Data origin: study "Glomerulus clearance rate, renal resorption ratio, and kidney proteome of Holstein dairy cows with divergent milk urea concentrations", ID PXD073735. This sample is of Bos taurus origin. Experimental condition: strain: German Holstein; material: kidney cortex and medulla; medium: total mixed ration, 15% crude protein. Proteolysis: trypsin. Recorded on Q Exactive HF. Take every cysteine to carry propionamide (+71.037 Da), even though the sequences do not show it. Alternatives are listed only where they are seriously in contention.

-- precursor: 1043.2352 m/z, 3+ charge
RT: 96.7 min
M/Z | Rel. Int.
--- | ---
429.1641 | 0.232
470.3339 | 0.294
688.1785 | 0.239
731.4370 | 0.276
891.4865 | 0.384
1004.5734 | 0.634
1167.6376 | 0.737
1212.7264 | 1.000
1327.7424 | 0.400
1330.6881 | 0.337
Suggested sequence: ADIHLVELLYYVEELDPSLLANFPLLK, high
Mods: none | Elemental formula: C149H231N31O42 | Monoisotopic mass: 3126.6893 Da | Error: -1.8 ppm | Cleavages seen: 8 of 26 | Precursor neutral mass: 3126.684 Da | Order not fixed by the main ion series: A1-L8, V12-L15, P17-A21, N22-F23, P24-K27
Peak labels:
mz,ion
470.3339,y4
731.4370,y6
891.4865,b8
1004.5734,b9
1167.6376,b10
1212.7264,y11
1327.7424,y12
1330.6881,b11